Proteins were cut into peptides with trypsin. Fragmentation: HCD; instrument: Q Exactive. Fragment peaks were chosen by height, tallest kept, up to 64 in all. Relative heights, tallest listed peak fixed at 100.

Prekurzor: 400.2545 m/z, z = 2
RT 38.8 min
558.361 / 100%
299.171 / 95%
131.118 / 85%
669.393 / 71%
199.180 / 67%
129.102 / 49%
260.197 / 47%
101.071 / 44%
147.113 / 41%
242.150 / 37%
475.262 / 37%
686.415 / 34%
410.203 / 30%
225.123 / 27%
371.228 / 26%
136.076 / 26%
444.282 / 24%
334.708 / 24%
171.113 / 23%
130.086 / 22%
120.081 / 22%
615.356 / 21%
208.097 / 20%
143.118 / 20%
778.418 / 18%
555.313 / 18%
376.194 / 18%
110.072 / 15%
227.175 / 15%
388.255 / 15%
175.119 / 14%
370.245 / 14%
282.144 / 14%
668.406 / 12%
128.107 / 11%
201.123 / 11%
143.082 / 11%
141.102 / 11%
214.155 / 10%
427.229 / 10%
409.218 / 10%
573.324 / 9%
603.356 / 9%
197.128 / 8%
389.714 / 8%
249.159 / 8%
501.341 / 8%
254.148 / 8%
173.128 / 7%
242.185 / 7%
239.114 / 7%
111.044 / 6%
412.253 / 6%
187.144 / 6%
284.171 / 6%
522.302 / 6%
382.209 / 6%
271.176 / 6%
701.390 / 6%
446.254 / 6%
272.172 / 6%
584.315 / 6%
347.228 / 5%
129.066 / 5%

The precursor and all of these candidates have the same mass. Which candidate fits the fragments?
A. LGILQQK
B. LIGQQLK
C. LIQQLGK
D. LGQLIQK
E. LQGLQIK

LQGLQIK, candidate E. Matched b and y ion counts: 3 for A, 6 for B, 3 for C, 7 for D and 9 for E.

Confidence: 99%
Peak labels: Imm-Q (101.071) | y1-H2O (129.102) | y1-NH3 (130.086) | internal-GL-CO (143.118) | y1 (147.113) | internal-GL (171.113) | a2 (214.155) | b2-NH3 (225.123) | b2 (242.150) | y2-H2O (242.185) | y2 (260.197) | a3 (271.176) | b3-NH3 (282.144) | b3 (299.171) | y3-H2O (370.245) | y3-NH3 (371.228) | y3 (388.255) | b4 (412.253) | internal-QGLQ (427.229) | y4 (501.341) | b5-H2O (522.302) | y5 (558.361) | y6-NH3 (669.393) | y6 (686.415)